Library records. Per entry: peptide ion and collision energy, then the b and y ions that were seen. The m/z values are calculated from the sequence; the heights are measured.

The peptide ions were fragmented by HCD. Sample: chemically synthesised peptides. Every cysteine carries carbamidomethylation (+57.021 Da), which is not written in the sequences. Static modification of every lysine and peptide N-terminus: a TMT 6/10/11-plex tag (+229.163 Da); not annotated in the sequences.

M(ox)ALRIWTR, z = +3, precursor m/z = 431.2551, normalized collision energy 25
-----
175.119/10000 (y1)
575.330/7300 (y4)
462.246/7202 (y3)
458.280/5801 (y7^2+)
559.323/5801 (b7^2+)
359.218/4299 (b4^2+)
448.243/4299 (b2)
508.799/2400 (b6^2+)
276.167/1700 (y2)
288.169/1300 (y4^2+)
377.206/1300 (b1)
422.761/1200 (y6^2+)
415.760/1000 (b5^2+)
561.327/1000 (b3)
231.627/600 (y3^2+)
366.219/500 (y5^2+)
-----

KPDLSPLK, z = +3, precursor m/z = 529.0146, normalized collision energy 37
-----
400.258/10000 (b3^2+)
586.413/4199 (y3)
786.529/2400 (y5)
998.608/2400 (y7)
587.428/2200 (b1)
294.218/2100 (b1^2+)
500.316/2100 (b5^2+)
376.276/2000 (y1)
673.445/1600 (y4)
999.624/1600 (b5)
456.800/1100 (b4^2+)
489.360/900 (y2)
293.710/800 (y3^2+)
799.508/700 (b3)
605.384/500 (b7^2+)
499.808/200 (y7^2+)
548.842/200 (b6^2+)
901.556/200 (y6)
912.592/200 (b4)
1209.761/100 (b7)
-----

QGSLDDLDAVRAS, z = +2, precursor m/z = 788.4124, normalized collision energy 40
-----
503.294/10000 (y5)
845.420/5601 (b6)
731.405/5000 (y7)
846.432/4399 (y8)
358.229/3301 (b1)
1073.531/2900 (b8)
730.393/2700 (b5)
502.282/2600 (b3)
615.366/1600 (b4)
1144.568/1300 (b9)
1074.543/1100 (y10)
415.250/900 (b2)
1218.596/900 (y12)
333.188/800 (y3)
700.373/700 (b11^2+)
432.257/600 (y4)
618.321/600 (y6)
958.504/500 (b7)
961.458/300 (y9)
177.087/200 (y2)
735.891/200 (b12^2+)
106.050/100 (y1)
-----

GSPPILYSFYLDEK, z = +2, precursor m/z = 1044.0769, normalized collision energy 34
-----
1044.593/10000 (b8)
1043.561/1899 (y6)
374.224/1801 (b2)
505.318/1700 (y2)
857.469/1600 (y12^2+)
376.276/800 (y1)
681.413/700 (b5)
794.497/700 (b6)
1130.593/700 (y7)
1293.656/600 (y8)
620.345/500 (y3)
896.493/500 (y5)
287.192/400 (b1)
957.561/400 (b7)
1406.740/400 (y9)
733.429/300 (y4)
1582.835/300 (b12)
1713.930/300 (y12)
1191.661/200 (b9)
1354.724/200 (b10)
1616.877/200 (y11)
471.276/100 (b3)
1467.808/100 (b11)
1711.878/100 (b13)
-----

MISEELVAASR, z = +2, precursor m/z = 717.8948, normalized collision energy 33
-----
1074.579/10000 (y10)
819.412/9902 (b5)
361.211/9600 (b1)
932.496/9302 (b6)
961.495/9102 (y9)
1031.564/5400 (b7)
175.119/5200 (y1)
474.295/4399 (b2)
1102.602/4299 (b8)
616.378/3999 (y6)
745.420/3000 (y7)
690.369/2800 (b4)
1173.639/2200 (b9)
404.225/2000 (y4)
874.463/1899 (y8)
561.327/1801 (b3)
1260.671/1801 (b10)
503.294/1200 (y5)
262.151/800 (y2)
-----

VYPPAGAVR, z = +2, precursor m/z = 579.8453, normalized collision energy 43
-----
329.239/10000 (b1)
175.119/7998 (y1)
492.302/7998 (b2)
667.389/4299 (y7)
830.452/2200 (y8)
570.336/1700 (y6)
814.466/1100 (b6)
402.246/700 (y4)
274.187/600 (y2)
589.355/600 (b3)
885.503/500 (b7)
285.672/400 (y6^2+)
334.198/400 (y7^2+)
473.283/400 (y5)
345.224/300 (y3)
757.445/300 (b5)
-----

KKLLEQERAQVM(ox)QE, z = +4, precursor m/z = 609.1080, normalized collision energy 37
-----
638.070/10000 (b10^3+)
671.093/5898 (b11^3+)
720.104/2700 (b12^3+)
148.060/1600 (y1)
595.384/1500 (b9^3+)
571.705/1200 (b8^3+)
956.601/1100 (b10^2+)
433.970/1000 (b5^3+)
650.452/800 (b5^2+)
390.956/700 (b4^3+)
519.671/600 (b7^3+)
779.003/500 (b7^2+)
353.262/400 (b3^3+)
476.657/400 (b6^3+)
585.931/400 (b4^2+)
276.119/300 (y2)
315.567/300 (b2^3+)
529.389/300 (b3^2+)
294.218/200 (b1^2+)
472.847/200 (b2^2+)
714.481/200 (b6^2+)
1006.135/200 (b11^2+)
423.154/100 (y3)
-----

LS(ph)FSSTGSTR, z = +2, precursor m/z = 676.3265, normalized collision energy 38
-----
175.119/10000 (y1)
343.254/6099 (b1)
842.400/3701 (y8)
695.332/2500 (y7)
608.300/1700 (y6)
420.220/1300 (y4)
276.167/1000 (y2)
521.268/1000 (y5)
363.199/500 (y3)
510.253/400 (b2)
-----

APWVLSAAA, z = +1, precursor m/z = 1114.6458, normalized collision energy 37
-----
301.207/10000 (b1)
584.339/5898 (b3)
683.408/4600 (b4)
398.260/2300 (b2)
796.492/1801 (b5)
883.524/1200 (b6)
954.561/400 (b7)
161.092/100 (y2)
1025.598/100 (b8)
-----

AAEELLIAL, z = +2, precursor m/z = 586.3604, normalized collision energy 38
-----
743.414/10000 (b5)
856.498/6201 (b6)
630.330/6099 (b4)
203.139/1300 (y2)
132.102/900 (y1)
501.287/700 (b3)
301.207/300 (b1)
969.582/300 (b7)
372.244/200 (b2)
-----

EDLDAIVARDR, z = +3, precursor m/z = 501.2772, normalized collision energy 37
-----
702.351/10000 (b4)
400.741/9502 (y7^2+)
773.388/6001 (b5)
175.119/4900 (y1)
474.240/3999 (b2)
664.356/2500 (b10^2+)
514.796/2400 (y9^2+)
587.324/1500 (b3)
886.472/1400 (b6)
616.353/1100 (y5)
290.146/700 (y2)
308.680/700 (y5^2+)
359.213/700 (b1)
572.309/700 (y10^2+)
365.222/600 (y6^2+)
458.254/600 (y8^2+)
517.284/600 (y4)
606.843/400 (b9^2+)
259.146/300 (y4^2+)
729.437/200 (y6)
800.474/200 (y7)
985.540/200 (b7)
223.627/100 (y3^2+)
915.501/100 (y8)
1056.578/100 (b8)
-----